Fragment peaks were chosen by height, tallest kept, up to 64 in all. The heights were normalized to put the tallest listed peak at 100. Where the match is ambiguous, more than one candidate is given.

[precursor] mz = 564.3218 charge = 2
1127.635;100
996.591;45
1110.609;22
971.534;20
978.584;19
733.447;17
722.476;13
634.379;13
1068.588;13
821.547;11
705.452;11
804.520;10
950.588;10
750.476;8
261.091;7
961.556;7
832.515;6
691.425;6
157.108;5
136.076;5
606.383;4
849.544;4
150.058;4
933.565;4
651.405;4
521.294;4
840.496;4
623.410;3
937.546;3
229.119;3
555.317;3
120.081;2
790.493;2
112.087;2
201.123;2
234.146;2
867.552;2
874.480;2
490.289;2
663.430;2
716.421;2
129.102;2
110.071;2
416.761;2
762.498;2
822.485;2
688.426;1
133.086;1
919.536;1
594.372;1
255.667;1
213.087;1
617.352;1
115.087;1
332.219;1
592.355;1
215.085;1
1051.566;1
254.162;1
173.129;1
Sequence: RPGRALVVEM
Probability correct: 0.99
Mods: none; Protein: RNA-binding protein 14 (RBM14, Q96PK6); Residues whose order the peaks leave open: G3-L6
What each peak is:
- 150.058: y1 +M
- 874.480: y8
- 971.534: y9 +P
- 254.162: b2 +RP
- 651.405: b6
- 750.476: b7 +V
- 849.544: b8 +V
- 978.584: b9 +E
- 261.091: y2-H2O
- 521.294: b5-NH3
- 634.379: b6-NH3
- 733.447: b7-NH3
- 832.515: b8-NH3
- 416.761: b8-NH3²⁺
- 961.556: b9-NH3
- 623.410: a6
- 722.476: a7
- 821.547: a8
- 950.588: a9
- 555.317: parent-H2O²⁺
- 1127.635: parent
- 594.372: int PGRALV
- 112.087: Imm-R-NH3

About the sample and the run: The sample material stems from Homo sapiens. Undigested sample; no protease applied. Measurements were performed with orbitrap as the instrument.